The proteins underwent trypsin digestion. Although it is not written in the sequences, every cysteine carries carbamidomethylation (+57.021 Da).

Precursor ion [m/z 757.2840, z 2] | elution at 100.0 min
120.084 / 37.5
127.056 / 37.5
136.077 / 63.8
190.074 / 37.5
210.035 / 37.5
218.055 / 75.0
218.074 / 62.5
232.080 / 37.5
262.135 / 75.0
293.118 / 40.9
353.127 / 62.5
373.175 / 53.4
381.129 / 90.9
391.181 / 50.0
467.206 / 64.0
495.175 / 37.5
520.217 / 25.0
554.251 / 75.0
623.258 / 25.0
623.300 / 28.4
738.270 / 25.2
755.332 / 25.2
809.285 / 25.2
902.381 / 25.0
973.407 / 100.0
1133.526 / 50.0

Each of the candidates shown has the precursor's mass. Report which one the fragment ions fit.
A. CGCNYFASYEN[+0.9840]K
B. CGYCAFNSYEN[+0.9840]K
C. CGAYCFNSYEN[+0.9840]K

B (CGYCAFNSYEN[+0.9840]K).

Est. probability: 95%
Interpreted peaks: [(973.407, "y8"), (381.129, "b3"), (218.055, "b2"), (262.135, "y2"), (554.251, "y4"), (136.077, "immonium Y"), (353.127, "a3"), (373.175, "y3-H2O"), (391.181, "y3"), (495.175, "SYEN[+0.9840] internal"), (738.270, "y6-NH3"), (755.332, "y6"), (623.258, "y5-H2O"), (902.381, "y7")]